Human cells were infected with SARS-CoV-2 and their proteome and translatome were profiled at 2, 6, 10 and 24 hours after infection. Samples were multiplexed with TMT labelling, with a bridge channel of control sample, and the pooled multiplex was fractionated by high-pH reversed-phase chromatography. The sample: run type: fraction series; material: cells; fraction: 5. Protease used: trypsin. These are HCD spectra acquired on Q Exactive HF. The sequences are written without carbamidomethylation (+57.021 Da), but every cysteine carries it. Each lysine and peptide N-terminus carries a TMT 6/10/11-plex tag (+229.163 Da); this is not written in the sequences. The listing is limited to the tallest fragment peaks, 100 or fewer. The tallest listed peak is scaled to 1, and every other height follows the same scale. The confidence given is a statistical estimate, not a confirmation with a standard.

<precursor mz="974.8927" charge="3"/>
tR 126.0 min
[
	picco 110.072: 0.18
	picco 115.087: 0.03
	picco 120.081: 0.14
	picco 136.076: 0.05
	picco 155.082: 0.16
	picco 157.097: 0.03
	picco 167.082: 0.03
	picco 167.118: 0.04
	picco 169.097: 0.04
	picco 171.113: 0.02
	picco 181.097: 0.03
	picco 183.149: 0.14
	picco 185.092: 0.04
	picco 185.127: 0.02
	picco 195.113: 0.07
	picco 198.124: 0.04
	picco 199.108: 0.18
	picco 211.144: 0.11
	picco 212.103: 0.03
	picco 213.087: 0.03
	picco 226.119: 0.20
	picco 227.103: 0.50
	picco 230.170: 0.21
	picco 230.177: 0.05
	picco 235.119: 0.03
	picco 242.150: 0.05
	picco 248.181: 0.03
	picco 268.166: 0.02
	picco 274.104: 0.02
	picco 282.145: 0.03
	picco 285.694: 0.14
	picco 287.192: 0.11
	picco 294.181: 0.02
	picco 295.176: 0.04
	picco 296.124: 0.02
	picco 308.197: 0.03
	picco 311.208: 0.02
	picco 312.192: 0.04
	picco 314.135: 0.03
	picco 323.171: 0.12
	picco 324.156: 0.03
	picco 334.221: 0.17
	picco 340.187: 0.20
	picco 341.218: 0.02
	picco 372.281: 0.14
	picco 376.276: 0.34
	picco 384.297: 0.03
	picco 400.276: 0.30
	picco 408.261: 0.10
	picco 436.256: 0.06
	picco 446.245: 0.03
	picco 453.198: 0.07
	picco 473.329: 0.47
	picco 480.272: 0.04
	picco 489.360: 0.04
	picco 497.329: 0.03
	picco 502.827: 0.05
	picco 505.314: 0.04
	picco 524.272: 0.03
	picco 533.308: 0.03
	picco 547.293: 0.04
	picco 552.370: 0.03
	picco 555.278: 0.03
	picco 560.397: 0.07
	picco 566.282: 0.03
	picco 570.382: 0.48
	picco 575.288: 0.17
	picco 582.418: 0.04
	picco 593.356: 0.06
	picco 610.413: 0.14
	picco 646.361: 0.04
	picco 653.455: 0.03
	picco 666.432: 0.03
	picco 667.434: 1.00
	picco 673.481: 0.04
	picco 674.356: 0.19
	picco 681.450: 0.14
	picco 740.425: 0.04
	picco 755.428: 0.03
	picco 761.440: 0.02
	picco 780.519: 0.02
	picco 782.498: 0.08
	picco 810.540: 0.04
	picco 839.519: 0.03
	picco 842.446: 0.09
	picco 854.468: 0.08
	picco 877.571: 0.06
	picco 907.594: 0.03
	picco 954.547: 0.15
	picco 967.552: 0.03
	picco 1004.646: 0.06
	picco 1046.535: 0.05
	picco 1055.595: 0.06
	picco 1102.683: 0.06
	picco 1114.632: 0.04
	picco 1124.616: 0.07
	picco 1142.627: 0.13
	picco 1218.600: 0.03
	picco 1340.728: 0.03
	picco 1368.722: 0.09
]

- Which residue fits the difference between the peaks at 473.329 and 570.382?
  The separation is 97.053, consistent with proline (P) at residue mass 97.053.

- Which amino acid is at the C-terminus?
  Lysine, symbol K.

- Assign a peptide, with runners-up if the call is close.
  1. GIPLATGDTSPEPELLPGAPLPPPK	99%

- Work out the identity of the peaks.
  155.082 = int. PG; 157.097 = int. SP-CO; 167.082 = int. SP-H2O; 167.118 = int. PP-CO; 169.097 = int. AP; 183.149 = int. IP-CO; 185.092 = int. SP; 185.127 = int. LA; 195.113 = int. PP; 199.108 = int. PE-CO; 211.144 = int. IP; 226.119 = int. PGA; 227.103 = int. PE; 230.170 = tag ion; 268.166 = int. LPG; 274.104 = int. TGD; 285.694 = y3 2+; 287.192 = b1; 296.124 = int. SPE-H2O; 308.197 = int. PLP; 314.135 = int. SPE; 323.171 = int. PGAP; 324.156 = int. PEP; 334.221 = y4 2+; 340.187 = int. PEL; 372.281 = a2; 376.276 = y1; 400.276 = b2; 436.256 = int. PGAPL; 453.198 = int. PEPE; 473.329 = y2; 497.329 = b3; 533.308 = int. PGAPLP; 552.370 = y3-H2O; 555.278 = int. PLATGD; 566.282 = int. PEPEL; 570.382 = y3; 582.418 = a4; 610.413 = b4; 653.455 = a5; 667.434 = y4; 681.450 = b5; 780.519 = y5; 782.498 = b6; 839.519 = b7; 877.571 = y6; 954.547 = b8; 1055.595 = b9; 1102.683 = y9; 1114.632 = a10; 1124.616 = b10-H2O; 1142.627 = b10; 1340.728 = a12; 1368.722 = b12

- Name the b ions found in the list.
  b1, b2, b3, b4, b5, b6, b7, b8, b9, b10 and b12.

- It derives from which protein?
  Eukaryotic translation initiation factor 3 subunit G (EIF3G, O75821), residues 33 to 57.

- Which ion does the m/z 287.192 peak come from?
  The peak at m/z 287.192 is assigned to b1, which represents the first residue (G), charge 1+.